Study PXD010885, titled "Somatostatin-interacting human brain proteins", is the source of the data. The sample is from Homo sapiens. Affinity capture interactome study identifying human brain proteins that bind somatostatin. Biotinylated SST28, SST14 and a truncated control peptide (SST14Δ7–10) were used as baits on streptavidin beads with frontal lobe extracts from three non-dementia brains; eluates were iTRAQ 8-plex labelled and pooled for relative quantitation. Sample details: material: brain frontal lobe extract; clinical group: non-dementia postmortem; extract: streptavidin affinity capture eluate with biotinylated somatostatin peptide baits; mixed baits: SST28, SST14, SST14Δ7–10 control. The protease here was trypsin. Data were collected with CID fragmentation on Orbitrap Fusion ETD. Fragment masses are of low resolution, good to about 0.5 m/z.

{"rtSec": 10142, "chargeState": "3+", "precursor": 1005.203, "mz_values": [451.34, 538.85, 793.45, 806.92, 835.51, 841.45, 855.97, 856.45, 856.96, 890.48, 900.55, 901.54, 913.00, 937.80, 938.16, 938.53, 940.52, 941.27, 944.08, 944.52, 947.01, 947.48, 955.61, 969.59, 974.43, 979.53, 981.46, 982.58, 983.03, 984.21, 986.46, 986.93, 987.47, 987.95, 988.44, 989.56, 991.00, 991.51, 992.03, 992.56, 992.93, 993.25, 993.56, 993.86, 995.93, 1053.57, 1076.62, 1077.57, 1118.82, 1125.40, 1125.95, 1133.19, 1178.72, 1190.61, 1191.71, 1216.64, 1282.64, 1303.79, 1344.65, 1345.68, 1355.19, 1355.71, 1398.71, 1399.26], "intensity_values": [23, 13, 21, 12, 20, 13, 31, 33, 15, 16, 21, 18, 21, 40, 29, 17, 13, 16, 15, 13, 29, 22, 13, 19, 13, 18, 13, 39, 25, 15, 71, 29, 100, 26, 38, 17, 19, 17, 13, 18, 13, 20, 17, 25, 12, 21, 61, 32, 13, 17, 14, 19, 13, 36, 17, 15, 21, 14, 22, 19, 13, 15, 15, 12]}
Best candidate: FPQYLQYLYQGPIVLNPWDQVK[iTRAQ8plex]
Probability: 0.99
Molecular formula: C139[13C]7H213N32[15N]O36
Calculated mass: 3012.6056 Da
Explained intensity: 29%
Backbone bonds with an ion: 10 of 21
Protein's organism: Bos taurus
Precursor neutral mass: 3012.587 Da
Peak identities: 1076.62 -> y6 | 1190.61 -> y7 | 1077.57 -> y6 13C | 855.97 -> b14^2 | 451.34 -> y1 | 1344.65 -> b10 | 1282.64 -> b21^2 | 1053.57 -> b8 | 793.45 -> y4 | 835.51 -> y12^2 | 969.59 -> b16^2 | 1345.68 -> b10 13C | 979.53 -> y5 | 1191.71 -> y7 13C | 1216.64 -> b9 | 1303.79 -> y8 | 940.52 -> b7 | 538.85 -> y6^2